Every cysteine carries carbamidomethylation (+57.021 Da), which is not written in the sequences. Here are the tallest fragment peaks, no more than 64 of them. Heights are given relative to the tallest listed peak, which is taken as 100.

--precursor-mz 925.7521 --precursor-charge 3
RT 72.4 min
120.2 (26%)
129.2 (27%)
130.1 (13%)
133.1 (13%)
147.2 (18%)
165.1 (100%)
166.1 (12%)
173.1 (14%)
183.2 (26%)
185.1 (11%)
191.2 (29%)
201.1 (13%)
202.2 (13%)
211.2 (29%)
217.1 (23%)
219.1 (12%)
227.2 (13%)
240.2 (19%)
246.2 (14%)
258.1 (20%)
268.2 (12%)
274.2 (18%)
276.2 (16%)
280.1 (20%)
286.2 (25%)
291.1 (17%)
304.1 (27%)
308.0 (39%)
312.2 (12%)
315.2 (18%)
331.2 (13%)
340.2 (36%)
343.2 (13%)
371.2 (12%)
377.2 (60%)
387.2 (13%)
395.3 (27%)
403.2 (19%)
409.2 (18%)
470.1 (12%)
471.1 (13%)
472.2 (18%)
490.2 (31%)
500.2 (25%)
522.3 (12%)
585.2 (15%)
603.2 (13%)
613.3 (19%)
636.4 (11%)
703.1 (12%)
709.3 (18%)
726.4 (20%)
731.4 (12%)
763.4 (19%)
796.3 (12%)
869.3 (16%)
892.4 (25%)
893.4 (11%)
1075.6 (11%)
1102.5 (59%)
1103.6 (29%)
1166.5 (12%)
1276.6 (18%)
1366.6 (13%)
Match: FCSINSGLHSYMEM[+15.9949]PLECILTEK - 0.55 or FCSINSGLHSYM[+15.9949]EMPLECILTEK - 0.40
Localization is not certain.
Peak labels (first sequence): 129.2 = y1-H2O, 147.2 = y1, 258.1 = y2-H2O, 276.2 = y2, 280.1 = a2, 308.0 = b2, 377.2 = y3, 395.3 = b3, 472.2 = y4-H2O, 490.2 = y4, 603.2 = y5, 709.3 = b6, 763.4 = y6, 892.4 = y7, 893.4 = y7 isotope, 1102.5 = y9

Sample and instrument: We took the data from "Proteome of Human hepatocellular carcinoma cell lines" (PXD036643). Origin (species): Homo sapiens. Proteomic profiling of nine commonly used hepatocellular carcinoma cell lines, with each cell line's digest fractionated by high-pH reversed-phase chromatography into six fractions and analysed by data-dependent LC-MS/MS. The aim is a proteome overview of the cell lines and a spectral library for DIA quantification. The runs here are the six fractions of one replicate of the HCCLM3 cell line. Experimental condition: run type: fraction series; strain: HCCLM3; material: cultured cells; health: hepatocellular carcinoma; medium: DMEM with 10% fetal bovine serum; extract: whole-cell lysate tryptic peptides, high-pH reversed-phase fractionated; fraction: 6. Digestion: trypsin. The peptide ions were fragmented by HCD; the mass spectrometer was Q Exactive HF. Fragment tolerance: 0.5 m/z.